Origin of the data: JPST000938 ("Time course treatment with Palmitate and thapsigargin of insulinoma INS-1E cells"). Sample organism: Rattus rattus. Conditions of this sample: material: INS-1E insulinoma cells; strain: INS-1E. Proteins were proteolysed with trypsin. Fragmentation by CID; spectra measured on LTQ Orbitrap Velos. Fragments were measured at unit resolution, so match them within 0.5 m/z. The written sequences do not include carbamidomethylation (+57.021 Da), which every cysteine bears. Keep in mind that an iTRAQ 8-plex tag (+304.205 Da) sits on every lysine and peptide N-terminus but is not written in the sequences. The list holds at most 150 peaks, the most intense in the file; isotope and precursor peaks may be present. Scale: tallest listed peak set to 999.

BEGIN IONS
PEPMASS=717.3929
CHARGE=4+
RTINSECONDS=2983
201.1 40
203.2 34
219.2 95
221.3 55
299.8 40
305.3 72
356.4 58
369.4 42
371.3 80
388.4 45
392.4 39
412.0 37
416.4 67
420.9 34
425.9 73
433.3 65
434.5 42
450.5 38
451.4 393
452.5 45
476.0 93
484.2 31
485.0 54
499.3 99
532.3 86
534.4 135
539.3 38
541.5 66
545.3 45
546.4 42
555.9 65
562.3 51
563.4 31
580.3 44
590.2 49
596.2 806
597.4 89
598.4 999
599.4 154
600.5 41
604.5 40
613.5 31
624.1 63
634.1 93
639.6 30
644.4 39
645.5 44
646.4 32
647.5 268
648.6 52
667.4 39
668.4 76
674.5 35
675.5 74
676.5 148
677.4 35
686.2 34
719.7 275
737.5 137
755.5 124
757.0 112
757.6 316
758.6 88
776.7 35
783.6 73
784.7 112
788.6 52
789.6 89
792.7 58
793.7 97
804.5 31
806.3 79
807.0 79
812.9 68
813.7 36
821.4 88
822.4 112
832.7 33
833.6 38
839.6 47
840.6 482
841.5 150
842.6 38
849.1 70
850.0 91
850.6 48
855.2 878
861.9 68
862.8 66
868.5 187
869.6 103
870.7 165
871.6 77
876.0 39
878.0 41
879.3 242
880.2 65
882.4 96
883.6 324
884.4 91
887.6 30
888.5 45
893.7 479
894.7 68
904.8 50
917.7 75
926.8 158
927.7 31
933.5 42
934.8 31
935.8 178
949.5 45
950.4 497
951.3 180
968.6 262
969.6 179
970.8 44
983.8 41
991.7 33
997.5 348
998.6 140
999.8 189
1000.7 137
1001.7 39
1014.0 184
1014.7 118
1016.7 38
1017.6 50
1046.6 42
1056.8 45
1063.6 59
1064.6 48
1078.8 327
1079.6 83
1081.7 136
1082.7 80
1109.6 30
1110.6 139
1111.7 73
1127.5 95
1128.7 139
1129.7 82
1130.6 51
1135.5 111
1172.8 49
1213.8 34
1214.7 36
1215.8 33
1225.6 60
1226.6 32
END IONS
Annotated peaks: y(1) 451.4, y(2) 598.4, y(4) 840.6, y(5) 968.6, y(6) 1081.7, y(7)^2+ 757.6, y(8)^2+ 821.4, y(9)^2+ 879.3, y(10)^2+ 935.8, b(2) 539.3, b(4) 755.5, b(5) 868.5, b(6) 997.5, b(7) 1110.6, b(8) 1225.6, b(10)^2+ 893.7, b(11)^2+ 950.4, b(12)^2+ 1014.0, b(13)^2+ 1078.8, b(14)^2+ 1135.5, b(4)-18 737.5, y(1) isotope 452.5, y(2) isotope 599.4, y(4) isotope 841.5, b(5) isotope 869.6, y(5) isotope 969.6, b(6) isotope 998.6, b(7) isotope 1111.7, b(8) isotope 1226.6
Rank 1: SM[+15.9949]ESIEIDQKLQEIM[+15.9949]K
Assignment confidence: 99%
Modifications: oxidation on M2 and oxidation on M15
Molecular formula: C102[13C]21H212N29[15N]3O40S2
Monoisotopic mass: 2865.5596 Da
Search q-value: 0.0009
Protein match: Dual specificity mitogen-activated protein kinase kinase 7 (Map2k7, Q4KSH7)
Position in protein: 86-101
Neutral mass: 2865.542 Da
Order not fixed by the main ion series: S1-M2, E3-S4